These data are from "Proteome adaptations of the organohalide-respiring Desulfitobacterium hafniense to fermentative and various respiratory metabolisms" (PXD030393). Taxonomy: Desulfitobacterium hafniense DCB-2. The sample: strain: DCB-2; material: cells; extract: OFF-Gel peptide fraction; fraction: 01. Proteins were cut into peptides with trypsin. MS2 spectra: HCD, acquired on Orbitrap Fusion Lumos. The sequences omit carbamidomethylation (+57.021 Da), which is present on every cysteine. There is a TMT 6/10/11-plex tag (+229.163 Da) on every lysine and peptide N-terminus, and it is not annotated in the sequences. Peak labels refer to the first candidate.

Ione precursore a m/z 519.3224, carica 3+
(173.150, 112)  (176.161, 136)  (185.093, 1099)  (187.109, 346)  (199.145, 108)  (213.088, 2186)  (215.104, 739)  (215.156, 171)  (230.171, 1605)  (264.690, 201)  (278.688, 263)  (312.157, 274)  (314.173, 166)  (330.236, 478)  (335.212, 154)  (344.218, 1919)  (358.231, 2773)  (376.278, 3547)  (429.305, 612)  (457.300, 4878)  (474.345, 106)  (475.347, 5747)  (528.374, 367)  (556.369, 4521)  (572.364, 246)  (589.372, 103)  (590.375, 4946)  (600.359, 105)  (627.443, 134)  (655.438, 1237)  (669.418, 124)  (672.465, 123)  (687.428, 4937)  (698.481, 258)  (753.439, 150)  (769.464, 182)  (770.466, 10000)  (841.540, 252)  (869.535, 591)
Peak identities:
185.093: int. PD-CO
187.109: int. VD-CO
199.145: int. VV
213.088: int. PD
215.104: int. VD
230.171: tag ion
312.157: int. DVP
314.173: int. VVD
330.236: a1
335.212: y4-H2O^2+
344.218: y4^2+
358.231: b1
376.278: y1
429.305: a2
457.300: b2
475.347: y2
528.374: a3
556.369: b3
572.364: y3-H2O
590.375: y3
627.443: a4
655.438: b4
669.418: y4-H2O
687.428: y4
753.439: b5-NH3
769.464: y5-NH3
770.466: b5
841.540: a6
869.535: b6
Best candidate: QVVVDVPDVK (prob. 99%)
Elemental formula: C65[13C]8H124N14[15N]2O20 | Mass error: +4.3 ppm | Bond coverage: 9 of 9 | Source protein: ATP-dependent zinc metalloprotease FtsH (ftsH, B8FZD0) | Protein positions: 321-330 | Species: Desulfitobacterium hafniense